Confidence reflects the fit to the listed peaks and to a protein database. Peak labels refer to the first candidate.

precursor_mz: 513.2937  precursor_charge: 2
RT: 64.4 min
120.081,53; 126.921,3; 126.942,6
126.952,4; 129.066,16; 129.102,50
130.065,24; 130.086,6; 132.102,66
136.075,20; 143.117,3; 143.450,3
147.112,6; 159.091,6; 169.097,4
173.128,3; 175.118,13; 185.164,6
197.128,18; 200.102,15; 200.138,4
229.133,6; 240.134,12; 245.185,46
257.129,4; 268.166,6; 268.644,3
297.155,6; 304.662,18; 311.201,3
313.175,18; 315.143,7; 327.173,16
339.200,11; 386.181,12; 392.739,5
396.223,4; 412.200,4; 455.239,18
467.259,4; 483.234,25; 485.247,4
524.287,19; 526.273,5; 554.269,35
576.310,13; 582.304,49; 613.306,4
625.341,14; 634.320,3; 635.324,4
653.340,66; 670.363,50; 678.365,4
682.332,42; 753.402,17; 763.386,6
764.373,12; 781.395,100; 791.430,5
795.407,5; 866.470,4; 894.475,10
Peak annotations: y1 +L 132.10, y2 +I 245.19, b2 +VP 197.13, b3 +A 268.17, b4 +A 339.20, b5 +G 396.22, b6 +W 582.30, b7 +A 653.34, b8 +Q 781.40, b9 +I 894.48, y6-NH3 670.36, b7-H2O 635.32, b8-H2O 763.39, b8-NH3 764.37, a7 625.34, a8 753.40, int. AG 129.07, int. PA 169.10, int. AQ 200.10, int. PAA 240.13, int. PAAG 297.16, int. AGW 315.14, int. WAQ 386.18, int. PAAGW 483.23, int. PAAGWA 554.27, imm W 159.09
Putative IDs:
#1 VPAAGWAQIL	99%
Monoisotopic mass: 1024.5706 Da; Backbone bonds with an ion: 8 of 9; Cleavage: one end was not made by the enzyme; Residues whose order the peaks leave open: V1-P2

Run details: The protease used was trypsin. The experiment used HCD for fragmentation.